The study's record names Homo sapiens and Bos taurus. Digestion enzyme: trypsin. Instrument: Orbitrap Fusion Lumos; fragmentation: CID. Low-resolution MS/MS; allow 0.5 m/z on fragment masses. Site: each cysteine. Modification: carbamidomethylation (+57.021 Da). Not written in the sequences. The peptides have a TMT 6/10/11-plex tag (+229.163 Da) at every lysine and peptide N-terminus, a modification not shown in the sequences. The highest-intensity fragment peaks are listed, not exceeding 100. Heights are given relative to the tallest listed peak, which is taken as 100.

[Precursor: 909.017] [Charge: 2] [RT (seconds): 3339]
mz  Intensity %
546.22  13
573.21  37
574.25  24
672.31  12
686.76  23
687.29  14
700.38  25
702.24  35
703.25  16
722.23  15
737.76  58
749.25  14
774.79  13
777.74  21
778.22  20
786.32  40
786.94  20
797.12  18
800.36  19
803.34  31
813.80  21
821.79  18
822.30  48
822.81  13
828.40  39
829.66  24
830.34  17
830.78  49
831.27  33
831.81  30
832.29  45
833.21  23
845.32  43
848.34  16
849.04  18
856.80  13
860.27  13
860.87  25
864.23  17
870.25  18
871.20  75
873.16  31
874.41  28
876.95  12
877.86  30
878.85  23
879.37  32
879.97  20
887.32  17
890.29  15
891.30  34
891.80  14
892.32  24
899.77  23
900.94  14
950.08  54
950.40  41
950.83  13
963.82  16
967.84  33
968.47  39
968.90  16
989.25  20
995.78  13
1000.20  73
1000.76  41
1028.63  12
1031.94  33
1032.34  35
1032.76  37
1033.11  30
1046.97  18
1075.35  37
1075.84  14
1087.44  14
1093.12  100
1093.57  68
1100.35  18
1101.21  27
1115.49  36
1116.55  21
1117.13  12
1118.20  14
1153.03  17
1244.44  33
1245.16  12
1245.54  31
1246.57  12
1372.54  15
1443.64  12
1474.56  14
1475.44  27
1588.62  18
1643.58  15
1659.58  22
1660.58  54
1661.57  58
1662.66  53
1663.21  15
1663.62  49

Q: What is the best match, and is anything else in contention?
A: LKQSAEEQAQAR [secure, 99%]

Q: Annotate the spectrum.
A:
- y11++, 737.76
- b5-H2O, 968.47
- b3, 828.40
- y5, 573.21
- b6, 1115.49
- y6, 702.24
- b7, 1244.44
- y7, 831.27
- b2, 700.38
- precursor-H2O++, 899.77
- b6 iso1, 1116.55
- y9, 989.25
- a3, 800.36
- y10-NH3, 1100.35
- y6 iso1, 703.25
- b8, 1372.54
- y11, 1474.56
- b9, 1443.64
- a2, 672.31